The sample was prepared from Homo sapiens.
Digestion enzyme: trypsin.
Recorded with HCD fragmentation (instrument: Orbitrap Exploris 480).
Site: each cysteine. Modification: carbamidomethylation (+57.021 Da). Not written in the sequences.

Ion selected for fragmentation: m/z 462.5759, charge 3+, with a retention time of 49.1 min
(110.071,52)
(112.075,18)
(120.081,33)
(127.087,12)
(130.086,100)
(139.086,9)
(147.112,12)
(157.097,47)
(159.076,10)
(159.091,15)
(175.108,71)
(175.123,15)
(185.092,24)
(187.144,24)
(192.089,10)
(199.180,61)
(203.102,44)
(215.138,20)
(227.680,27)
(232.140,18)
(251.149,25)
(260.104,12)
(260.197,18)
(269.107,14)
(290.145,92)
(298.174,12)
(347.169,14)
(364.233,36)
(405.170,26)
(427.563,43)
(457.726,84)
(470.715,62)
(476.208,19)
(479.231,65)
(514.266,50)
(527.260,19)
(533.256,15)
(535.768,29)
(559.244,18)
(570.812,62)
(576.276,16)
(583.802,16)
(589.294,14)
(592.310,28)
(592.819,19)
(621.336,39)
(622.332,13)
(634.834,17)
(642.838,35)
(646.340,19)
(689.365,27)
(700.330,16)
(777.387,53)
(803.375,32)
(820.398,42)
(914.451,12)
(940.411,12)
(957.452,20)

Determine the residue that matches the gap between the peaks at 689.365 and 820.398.
The distance between the peaks is 131.033, which fits the residue mass of methionine (M), 131.040.

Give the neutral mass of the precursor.
Taking the proton mass 1.00728 off the m/z and then multiplying by 3 gives 1384.706 Da.

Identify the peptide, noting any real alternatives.
TTLLHMLK(carb)DDR (prob. 85%)

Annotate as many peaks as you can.
290.145	y2
405.170	y3
576.276	y4
689.365	y5
820.398	y6
957.452	y7
479.231	y7^2
535.768	y8^2
592.310	y9^2
642.838	y10^2
203.102	b2
559.244	y4-NH3
803.375	y6-NH3
470.715	y7-NH3^2
527.260	y8-NH3^2
583.802	y9-NH3^2
185.092	b2-H2O
298.174	b3-H2O
175.108	a2
187.144	TL-CO internal
215.138	TL internal
251.149	LH internal
269.107	HM internal
364.233	LLH internal
110.071	Imm-H